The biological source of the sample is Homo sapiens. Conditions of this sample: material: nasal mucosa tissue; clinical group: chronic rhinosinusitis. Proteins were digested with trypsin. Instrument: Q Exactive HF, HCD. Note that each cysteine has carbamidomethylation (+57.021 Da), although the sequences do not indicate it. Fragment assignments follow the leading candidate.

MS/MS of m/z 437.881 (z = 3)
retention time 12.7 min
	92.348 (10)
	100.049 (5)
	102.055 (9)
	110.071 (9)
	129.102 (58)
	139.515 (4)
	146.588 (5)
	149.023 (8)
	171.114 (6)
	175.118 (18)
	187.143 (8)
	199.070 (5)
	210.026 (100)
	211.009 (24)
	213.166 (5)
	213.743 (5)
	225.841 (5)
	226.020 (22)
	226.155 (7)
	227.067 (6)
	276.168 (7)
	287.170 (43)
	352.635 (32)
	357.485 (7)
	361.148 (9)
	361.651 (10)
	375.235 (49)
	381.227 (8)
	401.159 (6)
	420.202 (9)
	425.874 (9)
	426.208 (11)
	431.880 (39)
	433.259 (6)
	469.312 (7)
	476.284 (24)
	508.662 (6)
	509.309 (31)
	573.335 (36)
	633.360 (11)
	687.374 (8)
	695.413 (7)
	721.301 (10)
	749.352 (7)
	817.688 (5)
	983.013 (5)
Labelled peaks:
102.055	a1
110.071	imm H
175.118	y1
227.067	b2-H2O
276.168	y2
287.170	y5^2
361.148	b6-H2O^2
375.235	y3
431.880	precursor-H2O^3
476.284	y4
573.335	y5
687.374	y6
721.301	b6-H2O
Best match: EDDHKNPTVTR, probability 99%
Formula: C53H86N18O21
Specificity: one end was not made by the enzyme
Residues whose order the peaks leave open: E1-K5